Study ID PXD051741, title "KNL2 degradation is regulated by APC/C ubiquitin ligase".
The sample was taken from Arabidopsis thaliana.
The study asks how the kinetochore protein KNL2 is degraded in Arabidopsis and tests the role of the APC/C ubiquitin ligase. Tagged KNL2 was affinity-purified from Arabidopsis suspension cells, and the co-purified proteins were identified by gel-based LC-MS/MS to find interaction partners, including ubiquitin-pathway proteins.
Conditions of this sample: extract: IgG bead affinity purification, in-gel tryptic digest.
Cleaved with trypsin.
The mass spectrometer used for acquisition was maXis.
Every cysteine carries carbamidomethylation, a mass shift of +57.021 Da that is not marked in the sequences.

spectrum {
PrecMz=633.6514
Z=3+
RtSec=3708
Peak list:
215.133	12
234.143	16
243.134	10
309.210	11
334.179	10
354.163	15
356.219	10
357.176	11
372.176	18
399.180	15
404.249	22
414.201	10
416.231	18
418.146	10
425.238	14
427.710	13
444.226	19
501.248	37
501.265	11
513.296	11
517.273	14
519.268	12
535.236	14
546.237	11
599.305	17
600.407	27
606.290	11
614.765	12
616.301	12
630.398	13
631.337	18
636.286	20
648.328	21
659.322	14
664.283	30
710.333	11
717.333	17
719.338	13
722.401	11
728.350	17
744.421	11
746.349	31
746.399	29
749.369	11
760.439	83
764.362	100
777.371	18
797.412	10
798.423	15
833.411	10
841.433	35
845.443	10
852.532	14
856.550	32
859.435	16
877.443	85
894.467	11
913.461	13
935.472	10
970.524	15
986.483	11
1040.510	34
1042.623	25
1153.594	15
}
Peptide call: SLSSLEELYLMNDGISK (confidence 90%)
Calculated mass: 1897.9343 Da; Error: -1.0 ppm; Share of listed intensity explained: 39%; Backbone bonds with an ion: 7 of 16; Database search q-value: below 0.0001; Measured neutral mass: 1897.932 Da
Peak annotations:
mz,ion
234.143,y2
404.249,y4
519.268,y5
764.362,y7
877.443,y8
1040.510,y9
1153.594,y10
746.349,b7
859.435,b8
501.265,y5-H2O
616.301,y6-NH3
357.176,b4-H2O
599.305,b6-H2O
728.350,b7-H2O
841.433,b8-H2O
354.163,int. LEE-H2O
372.176,int. LEE
535.236,int. EELY